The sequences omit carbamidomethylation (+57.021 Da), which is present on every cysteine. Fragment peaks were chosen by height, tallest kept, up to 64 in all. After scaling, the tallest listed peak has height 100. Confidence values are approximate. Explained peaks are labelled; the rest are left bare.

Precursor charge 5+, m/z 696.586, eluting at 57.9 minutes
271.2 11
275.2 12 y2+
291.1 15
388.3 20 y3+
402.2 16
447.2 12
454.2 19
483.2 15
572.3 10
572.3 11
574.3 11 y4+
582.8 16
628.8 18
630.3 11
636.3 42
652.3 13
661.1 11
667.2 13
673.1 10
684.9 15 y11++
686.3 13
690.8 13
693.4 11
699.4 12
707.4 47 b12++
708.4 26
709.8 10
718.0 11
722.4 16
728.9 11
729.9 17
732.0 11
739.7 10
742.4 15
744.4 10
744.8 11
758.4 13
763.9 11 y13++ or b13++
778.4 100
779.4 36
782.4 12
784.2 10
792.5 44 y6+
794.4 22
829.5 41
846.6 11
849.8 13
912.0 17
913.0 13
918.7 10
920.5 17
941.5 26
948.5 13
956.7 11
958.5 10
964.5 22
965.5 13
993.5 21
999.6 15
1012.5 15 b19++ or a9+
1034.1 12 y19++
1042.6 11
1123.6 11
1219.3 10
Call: VVAPPERKYSVWIGGSILASLSTFQSMWIKK
How sure: 90%
Calculated monoisotopic mass: 3477.8847 Da
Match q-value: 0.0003
Protein match: Actin (O65204)
Residues: 331-361
Order not shown by the fragments: V1-W12, I13-S20, L21-Q25, S26-M27

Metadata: Species of origin: Euglena gracilis. Enzymatic digestion was performed using trypsin. Fragments were measured at unit resolution, so match them within 0.5 m/z.